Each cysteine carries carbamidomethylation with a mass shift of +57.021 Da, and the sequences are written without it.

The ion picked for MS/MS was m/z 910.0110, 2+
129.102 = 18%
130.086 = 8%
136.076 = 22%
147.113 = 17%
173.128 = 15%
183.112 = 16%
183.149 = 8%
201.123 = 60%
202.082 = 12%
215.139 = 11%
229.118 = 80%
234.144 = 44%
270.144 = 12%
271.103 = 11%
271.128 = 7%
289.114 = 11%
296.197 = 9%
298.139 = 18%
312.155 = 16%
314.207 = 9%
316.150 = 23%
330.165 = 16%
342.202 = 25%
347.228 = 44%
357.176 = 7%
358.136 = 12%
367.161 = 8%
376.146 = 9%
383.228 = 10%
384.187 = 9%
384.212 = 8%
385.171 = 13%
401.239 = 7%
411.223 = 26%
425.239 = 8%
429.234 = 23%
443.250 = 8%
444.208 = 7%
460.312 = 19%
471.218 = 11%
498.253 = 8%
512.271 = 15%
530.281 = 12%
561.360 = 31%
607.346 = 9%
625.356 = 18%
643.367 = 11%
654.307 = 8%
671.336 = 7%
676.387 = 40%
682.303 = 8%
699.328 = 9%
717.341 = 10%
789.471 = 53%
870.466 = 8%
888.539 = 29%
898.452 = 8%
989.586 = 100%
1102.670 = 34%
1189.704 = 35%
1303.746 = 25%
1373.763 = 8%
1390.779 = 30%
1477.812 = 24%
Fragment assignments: 989.586 (y9+) | 229.118 (b2+) | 201.123 (a2+) | 789.471 (y7+) | 347.228 (y3+) | 234.144 (y2+) | 676.387 (y6+) | 1189.704 (y11+) | 1102.670 (y10+) | 561.360 (y5+) | 1390.779 (y13+) | 888.539 (y8+) | 411.223 (b4-H2O+) | 342.202 (b3+) | 1303.746 (y12+) | 1477.812 (y14+) | 429.234 (b4+) | 316.150 (int. DLS) | 460.312 (y4+) | 129.102 (y1-H2O+) | 298.139 (int. DLS-H2O) | 147.113 (y1+) | 312.155 (int. IDT-H2O) | 330.165 (int. IDT) | 202.082 (int. SN) | 215.139 (int. IT) | 289.114 (int. SSN) | 643.367 (y12-H2O++) | 271.103 (int. SSN-H2O) | 717.341 (b7+) | 376.146 (int. SSNS) | 314.207 (a3+) | 699.328 (b7-H2O+) | 443.250 (int. IDTI) | 130.086 (y1-NH3+) | 1373.763 (y13-NH3+) | 498.253 (b5-H2O+) | 401.239 (a4+)
Interpretation: LDLSSNSITVIDTILSK (near certain, 99%)
Intensity explained: 78% | Cleavages seen: 15 of 16 | Source protein: Prolow-density lipoprotein receptor-related protein 1-like beta-propeller domain-containing protein (Cthe_2422, A3DI45) | Taxon: Acetivibrio thermocellus | Neutral mass: 1818.007 Da

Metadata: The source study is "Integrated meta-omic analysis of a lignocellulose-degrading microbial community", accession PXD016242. Conditions of this sample: organism: SEM1b microbial consortium (Ruminiclostridium thermocellum, Coprothermobacter proteolyticus, Methanothermobacter thermautotrophicus and others); material: cells from culture; medium: spruce cellulose medium; time: 13 h. The protein sample was treated with trypsin for digestion. Setup: Q Exactive, HCD.